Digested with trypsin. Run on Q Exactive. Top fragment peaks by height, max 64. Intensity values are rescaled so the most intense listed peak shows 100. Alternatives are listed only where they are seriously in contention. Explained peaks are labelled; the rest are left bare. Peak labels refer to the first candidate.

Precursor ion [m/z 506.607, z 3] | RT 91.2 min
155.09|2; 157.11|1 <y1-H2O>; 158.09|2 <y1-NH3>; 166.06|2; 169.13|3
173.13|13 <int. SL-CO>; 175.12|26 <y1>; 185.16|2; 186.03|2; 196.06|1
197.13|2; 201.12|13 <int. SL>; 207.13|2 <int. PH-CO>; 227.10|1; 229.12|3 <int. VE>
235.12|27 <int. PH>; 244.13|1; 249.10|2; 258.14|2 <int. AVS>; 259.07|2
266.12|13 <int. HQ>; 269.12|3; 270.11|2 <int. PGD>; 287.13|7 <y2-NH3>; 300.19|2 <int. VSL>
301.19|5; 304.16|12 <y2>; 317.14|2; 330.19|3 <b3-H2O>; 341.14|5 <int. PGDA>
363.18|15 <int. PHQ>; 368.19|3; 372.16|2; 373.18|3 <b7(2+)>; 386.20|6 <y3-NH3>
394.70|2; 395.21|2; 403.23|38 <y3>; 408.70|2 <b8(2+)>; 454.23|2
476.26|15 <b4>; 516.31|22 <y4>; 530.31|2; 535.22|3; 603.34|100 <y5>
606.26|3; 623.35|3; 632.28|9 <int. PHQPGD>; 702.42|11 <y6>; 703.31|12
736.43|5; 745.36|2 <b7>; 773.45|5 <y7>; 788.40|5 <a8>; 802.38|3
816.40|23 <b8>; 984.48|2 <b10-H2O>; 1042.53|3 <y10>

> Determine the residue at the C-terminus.
R (arginine).

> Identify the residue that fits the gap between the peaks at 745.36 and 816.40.
Between the peaks lies a gap of 71.04, matching alanine (A), for which the residue mass is 71.04.

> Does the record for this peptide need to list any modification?
Negative.

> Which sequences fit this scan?
IPHQPGDAVSLVER
P(correct): 0.99

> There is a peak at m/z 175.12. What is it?
Ion y1 is the peak at m/z 175.12: the last residue (R), charge 1+.

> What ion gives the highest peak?
m/z: 603.34 | Ion: y5 | Description: the last 5 residues (SLVER), charge 1+

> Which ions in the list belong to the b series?
b4, b7 and b8.